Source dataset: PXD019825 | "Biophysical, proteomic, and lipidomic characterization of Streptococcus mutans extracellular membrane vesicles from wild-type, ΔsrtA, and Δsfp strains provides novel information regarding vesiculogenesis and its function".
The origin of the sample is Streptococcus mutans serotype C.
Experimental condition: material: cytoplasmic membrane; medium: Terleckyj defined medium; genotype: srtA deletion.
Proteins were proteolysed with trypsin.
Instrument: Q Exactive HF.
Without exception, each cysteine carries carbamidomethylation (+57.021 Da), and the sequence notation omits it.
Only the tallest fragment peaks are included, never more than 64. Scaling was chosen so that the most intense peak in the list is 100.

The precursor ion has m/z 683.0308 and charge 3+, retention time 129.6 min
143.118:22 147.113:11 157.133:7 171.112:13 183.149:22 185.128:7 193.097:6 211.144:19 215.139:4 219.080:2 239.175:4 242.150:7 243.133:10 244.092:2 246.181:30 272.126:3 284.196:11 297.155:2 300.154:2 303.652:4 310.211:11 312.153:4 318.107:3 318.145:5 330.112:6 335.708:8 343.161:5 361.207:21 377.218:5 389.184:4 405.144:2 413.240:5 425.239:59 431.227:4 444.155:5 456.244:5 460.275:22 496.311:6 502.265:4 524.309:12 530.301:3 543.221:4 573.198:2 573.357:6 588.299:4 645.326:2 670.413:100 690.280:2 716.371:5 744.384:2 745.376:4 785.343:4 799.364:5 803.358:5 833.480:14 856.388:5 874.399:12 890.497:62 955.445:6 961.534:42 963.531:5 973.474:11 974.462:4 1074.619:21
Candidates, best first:
1) GLIESMAN[+0.9840]GVLAGYPIVDVK (0.95)
PTMs: deamidation on N8
Mass error: -0.1 ppm
Bonds covered: 14 of 19
Source protein: Elongation factor G (fusA, Q8DVV4)
Residues: 543-562
Measured neutral mass: 2046.071 Da
Order taken from the database: G1-L2, S5-G9
Explained peaks:
- a2+, 143.118
- y1+, 147.113
- internal LA-CO, 157.133
- b2+, 171.112
- internal PI-CO, 183.149
- internal LA, 185.128
- internal PI, 211.144
- internal IE-CO, 215.139
- internal SM, 219.080
- internal LAG, 242.150
- internal IE, 243.133
- internal AN[+0.9840]G, 244.092
- y2+, 246.181
- internal N[+0.9840]GV, 272.126
- b3+, 284.196
- internal PIV, 310.211
- internal GYP, 318.145
- y6++, 335.708
- internal AN[+0.9840]GV, 343.161
- y3+, 361.207
- internal AGYP, 389.184
- internal SMAN[+0.9840], 405.144
- b4+, 413.240
- internal PIVD, 425.239
- internal GYPI, 431.227
- y4+, 460.275
- internal PIVDV, 524.309
- y5+, 573.357
- y6+, 670.413
- b8-H2O+, 799.364
- y7+, 833.480
- b9-H2O+, 856.388
- b9+, 874.399
- y8+, 890.497
- b10-H2O+, 955.445
- y9+, 961.534
- b10+, 973.474
- y10+, 1074.619